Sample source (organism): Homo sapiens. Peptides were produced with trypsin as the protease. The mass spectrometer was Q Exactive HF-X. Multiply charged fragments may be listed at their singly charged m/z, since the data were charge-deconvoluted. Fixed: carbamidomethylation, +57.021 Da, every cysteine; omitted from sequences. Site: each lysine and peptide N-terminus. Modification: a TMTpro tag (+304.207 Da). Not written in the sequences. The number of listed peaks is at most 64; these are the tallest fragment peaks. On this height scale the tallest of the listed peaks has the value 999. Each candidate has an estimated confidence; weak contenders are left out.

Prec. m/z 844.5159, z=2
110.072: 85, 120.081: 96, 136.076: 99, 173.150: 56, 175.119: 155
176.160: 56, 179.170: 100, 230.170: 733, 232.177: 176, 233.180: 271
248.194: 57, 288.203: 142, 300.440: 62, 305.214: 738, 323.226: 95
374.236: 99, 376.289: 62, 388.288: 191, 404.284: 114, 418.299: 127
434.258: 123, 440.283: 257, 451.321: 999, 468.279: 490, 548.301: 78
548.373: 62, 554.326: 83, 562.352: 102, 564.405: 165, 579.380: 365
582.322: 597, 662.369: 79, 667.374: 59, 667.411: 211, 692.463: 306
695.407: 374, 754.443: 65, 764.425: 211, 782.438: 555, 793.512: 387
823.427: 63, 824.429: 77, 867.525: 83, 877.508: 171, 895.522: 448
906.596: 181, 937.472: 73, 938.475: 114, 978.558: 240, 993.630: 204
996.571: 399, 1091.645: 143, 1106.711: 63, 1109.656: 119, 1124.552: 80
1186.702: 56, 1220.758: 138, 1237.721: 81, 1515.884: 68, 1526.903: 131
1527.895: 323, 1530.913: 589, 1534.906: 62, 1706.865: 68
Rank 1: YNLSLTLQK (firm)
Mods: only the fixed ones | Cleavages seen: 8 of 8 | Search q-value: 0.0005 | From protein: LIM domain-binding protein 3 (LDB3, O75112) | Termini: one end was not made by the enzyme | Residues whose order the peaks leave open: none
Peak annotations: 451.32 y1, 305.21 whole tag, 582.32 b2, 782.44 b4, 468.28 b1, 895.52 b5, 996.57 b6, 793.51 y4, 695.41 b3, 579.38 y2, 692.46 y3, 440.28 a1, 978.56 b6-H2O, 667.41 a3, 764.43 b4-H2O, 993.63 y6, 906.60 y5, 877.51 b5-H2O, 1091.65 b7-H2O, 1220.76 y8, 1109.66 b7, 562.35 y2-NH3, 136.08 Y immonium, 867.53 a5, 554.33 a2, 1237.72 b8, 754.44 a4, 1106.71 y7